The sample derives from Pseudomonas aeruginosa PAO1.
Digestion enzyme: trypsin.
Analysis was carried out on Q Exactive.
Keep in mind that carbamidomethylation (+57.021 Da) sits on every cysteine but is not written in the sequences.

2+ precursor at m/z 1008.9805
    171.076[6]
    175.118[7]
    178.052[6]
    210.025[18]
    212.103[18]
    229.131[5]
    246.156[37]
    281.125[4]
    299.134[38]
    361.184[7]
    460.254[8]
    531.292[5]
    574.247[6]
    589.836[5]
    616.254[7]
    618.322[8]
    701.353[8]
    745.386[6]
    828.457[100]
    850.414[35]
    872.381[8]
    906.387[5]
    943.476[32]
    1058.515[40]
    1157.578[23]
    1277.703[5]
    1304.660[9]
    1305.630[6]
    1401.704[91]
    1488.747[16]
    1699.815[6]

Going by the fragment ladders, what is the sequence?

Precursor m/z = 1008.9805, charge = 2+, neutral mass = 2015.946 Da.

The y series goes from the C-terminus, and its starting value is water plus a proton (19.018):
y1 175.118: +156.100 = R
y2 246.156: +71.038 = A
y3 361.184: +115.028 = D
y4 460.254: +99.070 = V
y5 531.292: +71.038 = A
y6 618.322: +87.030 = S
y8 828.457: +210.135 = tentatively L/I + P, order unknown
y9 943.476: +115.019 = D
y10 1058.515: +115.039 = D
y11 1157.578: +99.063 = V
y12 1304.660: +147.082 = F
y13 1401.704: +97.044 = P
y14 1488.747: +87.043 = S
Beyond the last y ion, up to the whole peptide (MH+): 528.21 = residues left unassigned

Combined: (528.21 Da)SPFVDD(210.135 Da)SAVDAR. These steps give only the mass of each gap.

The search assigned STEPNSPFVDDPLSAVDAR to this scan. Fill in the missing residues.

528.21 = STEPN (calculated 528.218)
210.135 = PL (calculated 210.137)
The whole peptide comes to 2015.944 Da, against 2015.946 measured.

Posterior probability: 0.99
Identified fragments:
y1: 175.12
y2: 246.16
y3: 361.18
y4: 460.25
y5: 531.29
y6: 618.32
y8: 828.46
y9: 943.48
y10: 1058.52
y11: 1157.58
y12: 1304.66
y13: 1401.70
y13++: 701.35
y14: 1488.75
y16: 1699.82
y16++: 850.41
b6: 616.25
y2-NH3: 229.13
b2-H2O: 171.08
int(PN): 212.10
int(PNS-H2O): 281.13
int(PNS): 299.13
int(PFVDD): 574.25